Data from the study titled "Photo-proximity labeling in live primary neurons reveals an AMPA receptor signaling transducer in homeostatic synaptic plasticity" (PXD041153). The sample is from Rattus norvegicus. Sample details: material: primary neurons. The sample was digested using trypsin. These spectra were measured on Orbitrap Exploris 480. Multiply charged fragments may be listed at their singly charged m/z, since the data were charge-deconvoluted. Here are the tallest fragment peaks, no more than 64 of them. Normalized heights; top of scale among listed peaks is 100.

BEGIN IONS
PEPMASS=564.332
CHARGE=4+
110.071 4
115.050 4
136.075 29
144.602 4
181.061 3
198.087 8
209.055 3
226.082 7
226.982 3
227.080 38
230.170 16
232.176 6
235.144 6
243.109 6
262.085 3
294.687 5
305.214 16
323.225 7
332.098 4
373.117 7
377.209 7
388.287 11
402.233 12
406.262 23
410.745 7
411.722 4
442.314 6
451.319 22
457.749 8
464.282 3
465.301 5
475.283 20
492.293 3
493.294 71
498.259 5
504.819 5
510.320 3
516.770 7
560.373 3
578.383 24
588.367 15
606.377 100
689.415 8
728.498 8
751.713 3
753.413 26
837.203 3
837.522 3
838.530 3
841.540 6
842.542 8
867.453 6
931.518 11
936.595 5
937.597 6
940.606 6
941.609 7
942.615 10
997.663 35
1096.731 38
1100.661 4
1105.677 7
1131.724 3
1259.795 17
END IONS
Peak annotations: y1+ +K[+304.2071] at 451.32, y2++ +K[+304.2071] at 442.31, y3+ +N at 997.66, y4+ +V at 1096.73, y5+ +Y at 1259.80, b1+ +[+304.2071]-T at 406.26, b2+ +S at 493.29, b3+ +L at 606.38, b4+ +M[+15.9949] at 753.41, b5+ +N at 867.45, b2-H2O+ at 475.28, b3-H2O+ at 588.37, b4-CH4SO+ at 689.42, b6-CH4SO+ at 931.52, a2+ at 465.30, a3+ at 578.38, int. NQ at 243.11, int. M[+15.9949]N at 262.09, immonium Y at 136.08, whole tag at 305.21
Interpretation: [+304.2071]-TSLM[+15.9949]NQYVNK[+304.2071]K[+304.2071], very high, 99%
Modified residues: a TMTpro tag on the N-terminus, oxidation on M4, a TMTpro tag on K10 and a TMTpro tag on K11 | Molecular formula: C81[13C]21H171N19[15N]6O28S | Matched intensity: 63% | Observed mass: 2253.299 Da | Residues whose order the peaks leave open: none